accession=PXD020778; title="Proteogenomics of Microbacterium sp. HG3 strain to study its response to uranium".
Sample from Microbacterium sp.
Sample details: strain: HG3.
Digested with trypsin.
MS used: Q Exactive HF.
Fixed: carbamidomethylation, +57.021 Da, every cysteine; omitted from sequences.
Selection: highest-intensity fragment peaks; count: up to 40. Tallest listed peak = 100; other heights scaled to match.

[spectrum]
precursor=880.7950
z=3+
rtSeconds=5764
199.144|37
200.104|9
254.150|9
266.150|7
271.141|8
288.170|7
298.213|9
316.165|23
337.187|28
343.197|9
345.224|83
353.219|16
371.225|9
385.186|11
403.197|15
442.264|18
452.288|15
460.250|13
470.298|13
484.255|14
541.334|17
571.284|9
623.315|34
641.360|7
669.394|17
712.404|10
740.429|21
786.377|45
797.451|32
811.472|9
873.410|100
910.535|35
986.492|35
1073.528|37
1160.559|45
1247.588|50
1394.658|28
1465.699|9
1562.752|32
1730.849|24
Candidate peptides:
1) VVVTAAQAGIPAPAFSSSLSYYDGIR 99%
Mods: none; Formula: C120H186N30O37; Mass error: +1.4 ppm; Intensity explained: 90%; Bonds covered: 20 of 25; Order taken from the database: T4-A5, P11-A12, G24-R26
Fragment matches:
  199.144 b2
  200.104 internal AQ
  266.150 internal PAP
  271.141 internal AAQ
  298.213 b3
  316.165 internal PAF
  337.187 internal PAPA
  343.197 internal VTAA
  345.224 y3
  403.197 internal PAFS
  452.288 b5-H2O
  460.250 y4
  470.298 b5
  484.255 internal PAPAF
  541.334 b6
  571.284 internal PAPAFS
  623.315 y5
  669.394 b7
  740.429 b8
  786.377 y6
  797.451 b9
  873.410 y7
  910.535 b10
  986.492 y8
  1073.528 y9
  1160.559 y10
  1247.588 y11
  1394.658 y12
  1465.699 y13
  1562.752 y14
  1730.849 y16